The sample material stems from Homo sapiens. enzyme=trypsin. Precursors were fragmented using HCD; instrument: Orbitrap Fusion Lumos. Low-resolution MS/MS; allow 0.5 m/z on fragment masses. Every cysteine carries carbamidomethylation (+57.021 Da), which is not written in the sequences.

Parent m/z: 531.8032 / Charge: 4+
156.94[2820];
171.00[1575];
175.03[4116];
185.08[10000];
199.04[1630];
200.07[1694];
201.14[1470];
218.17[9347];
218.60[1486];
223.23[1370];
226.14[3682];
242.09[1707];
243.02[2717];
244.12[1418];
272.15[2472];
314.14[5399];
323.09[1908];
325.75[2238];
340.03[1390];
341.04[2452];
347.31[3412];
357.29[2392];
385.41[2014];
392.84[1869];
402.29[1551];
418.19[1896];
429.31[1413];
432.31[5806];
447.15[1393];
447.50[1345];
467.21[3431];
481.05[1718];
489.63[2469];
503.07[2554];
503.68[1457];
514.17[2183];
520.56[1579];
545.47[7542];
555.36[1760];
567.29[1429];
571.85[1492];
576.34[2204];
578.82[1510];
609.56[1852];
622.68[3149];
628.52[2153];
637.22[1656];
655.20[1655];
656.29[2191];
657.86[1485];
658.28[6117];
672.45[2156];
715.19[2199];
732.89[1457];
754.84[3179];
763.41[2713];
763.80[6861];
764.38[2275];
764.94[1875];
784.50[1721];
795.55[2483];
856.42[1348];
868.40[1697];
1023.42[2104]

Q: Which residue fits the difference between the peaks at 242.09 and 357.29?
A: Delta = 115.20; match: aspartate (D) (residue mass 115.03).

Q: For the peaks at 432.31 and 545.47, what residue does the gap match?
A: Peak-to-peak difference 113.16; matches leucine or isoleucine (L/I), residue mass 113.08.

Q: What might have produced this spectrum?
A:
1. LKDNKPNYKLDHIIKER, firm

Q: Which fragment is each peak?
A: y1 = 175.03 | y3 = 432.31 | y4 = 545.47 | y6 = 795.55 | y9^2+ = 576.34 | y10^2+ = 657.86 | y11^2+ = 715.19 | y12^2+ = 763.80 | b2 = 242.09 | b3 = 357.29

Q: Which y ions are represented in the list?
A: y1, y3, y4, y6, y9, y10, y11 and y12.

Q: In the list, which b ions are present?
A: b2 and b3.

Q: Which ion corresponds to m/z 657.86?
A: The signal at m/z 657.86 corresponds to y10^2+, namely the last 10 residues (YKLDHIIKER), charge 2+.